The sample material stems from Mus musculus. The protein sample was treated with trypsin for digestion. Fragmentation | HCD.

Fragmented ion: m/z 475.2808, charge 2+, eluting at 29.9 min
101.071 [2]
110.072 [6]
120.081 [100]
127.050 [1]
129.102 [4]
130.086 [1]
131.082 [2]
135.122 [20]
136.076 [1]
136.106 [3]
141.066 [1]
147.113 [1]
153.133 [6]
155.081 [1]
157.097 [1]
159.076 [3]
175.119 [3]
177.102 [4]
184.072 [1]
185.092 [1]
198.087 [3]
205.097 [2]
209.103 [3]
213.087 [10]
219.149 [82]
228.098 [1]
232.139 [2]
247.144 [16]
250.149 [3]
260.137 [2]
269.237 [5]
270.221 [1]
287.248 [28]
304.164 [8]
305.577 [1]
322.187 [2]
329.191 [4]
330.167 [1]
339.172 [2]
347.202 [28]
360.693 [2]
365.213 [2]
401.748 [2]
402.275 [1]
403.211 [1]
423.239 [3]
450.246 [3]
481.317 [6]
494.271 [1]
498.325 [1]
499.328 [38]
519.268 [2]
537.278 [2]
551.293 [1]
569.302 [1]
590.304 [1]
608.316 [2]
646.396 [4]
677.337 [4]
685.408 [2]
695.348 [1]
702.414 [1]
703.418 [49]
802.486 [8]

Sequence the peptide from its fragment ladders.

Given a precursor m/z of 475.2808 and a charge of 2+, the neutral mass equals 948.547 Da.

y ladder, read from the C-terminal end, beginning with water plus a proton (19.018):
y1 153.133: +134.115 = K(+6.02)
y2 287.248: +134.115 = K(+6.02)
y3 402.275: +115.027 = D
y4 499.328: +97.053 = P
y5 646.396: +147.068 = F
y6 703.418: +57.022 = G
y7 802.486: +99.068 = V
Subtracting the last y ion from MH+: 147.07 = F

b series, N-terminal end first, starting from the mass of a proton (1.007):
b2 247.144: +246.137 = maybe F + V; order not shown
b3 304.164: +57.020 = G

Assigned peptide FVGFPDK[+6.0201]K[+6.0201], theoretical mass 948.547 Da.

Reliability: very strong
Annotated peaks: 120.081: immonium F | 129.102: int. VG-CO | 135.122: y1-H2O | 136.106: y1-NH3 | 153.133: y1 | 157.097: int. VG | 177.102: int. GF-CO | 185.092: int. PD-CO | 205.097: int. GF | 213.087: int. PD | 219.149: a2 | 247.144: b2 | 250.149: int. DK[+6.0201] | 269.237: y2-H2O | 270.221: y2-NH3 | 287.248: y2 | 304.164: b3 | 347.202: int. PDK[+6.0201] | 401.748: y7^2+ | 402.275: y3 | 481.317: y4-H2O | 494.271: int. FPDK[+6.0201] | 499.328: y4 | 646.396: y5 | 685.408: y6-H2O | 703.418: y6 | 802.486: y7